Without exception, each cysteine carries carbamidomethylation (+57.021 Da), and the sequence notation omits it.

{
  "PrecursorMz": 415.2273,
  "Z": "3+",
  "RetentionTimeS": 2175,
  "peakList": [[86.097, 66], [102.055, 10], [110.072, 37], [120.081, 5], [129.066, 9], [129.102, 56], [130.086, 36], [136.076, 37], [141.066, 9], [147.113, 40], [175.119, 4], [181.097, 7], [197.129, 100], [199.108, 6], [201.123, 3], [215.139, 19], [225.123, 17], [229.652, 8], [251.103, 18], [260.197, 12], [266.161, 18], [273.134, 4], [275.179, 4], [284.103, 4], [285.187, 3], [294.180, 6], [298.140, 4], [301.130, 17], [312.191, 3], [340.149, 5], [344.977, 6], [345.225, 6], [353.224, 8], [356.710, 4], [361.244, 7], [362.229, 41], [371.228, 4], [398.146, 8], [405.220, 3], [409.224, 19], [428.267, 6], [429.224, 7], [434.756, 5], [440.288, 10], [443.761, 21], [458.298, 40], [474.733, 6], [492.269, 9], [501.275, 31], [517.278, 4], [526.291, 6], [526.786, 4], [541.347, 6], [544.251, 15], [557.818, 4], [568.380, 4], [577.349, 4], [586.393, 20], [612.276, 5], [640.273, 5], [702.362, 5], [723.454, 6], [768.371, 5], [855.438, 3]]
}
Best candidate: ELDYHKPTIK (confidence 0.99)
Modified residues: none
Chemical formula: C57H90N14O17
Bond coverage: 9 of 9
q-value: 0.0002
Protein match: Carboxy-processing protease (PBR_0012, D8DXI2)
Position in protein: 495-504
Residues the ladder does not order: none
What each peak is: y1 = 147.113, y2 = 260.197, y3 = 361.244, y4 = 458.298, y4 2+ = 229.652, y5 = 586.393, y6 = 723.454, y6 2+ = 362.229, y7 2+ = 443.761, y8 2+ = 501.275, y9 2+ = 557.818, y1-H2O = 129.102, y1-NH3 = 130.086, y4-H2O = 440.288, y5-H2O = 568.380, y5-NH3 2+ = 285.187, y6-H2O 2+ = 353.224, y7-H2O 2+ = 434.756, y8-H2O 2+ = 492.269, b2-H2O = 225.123, b3-H2O = 340.149, b5-H2O = 640.273, b6-H2O = 768.371, a1 = 102.055, a2 = 215.139, p-H2O 3+ = 409.224, internal-PT-H2O = 181.097, internal-PT = 199.108, internal-HK = 266.161, internal-YH-CO = 273.134, internal-PTI-H2O = 294.180, internal-YH = 301.130, internal-PTI = 312.191, internal-YHK = 429.224, internal-DYHK = 544.251, immonium L/I = 86.097, immonium H = 110.072, immonium Y = 136.076

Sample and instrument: The sample under study is from Segatella baroniae B14. Recorded for this sample: strain: B14; material: cells; medium: M2-B. The proteins were cleaved with trypsin. MS2 spectra: HCD, acquired on Q Exactive HF.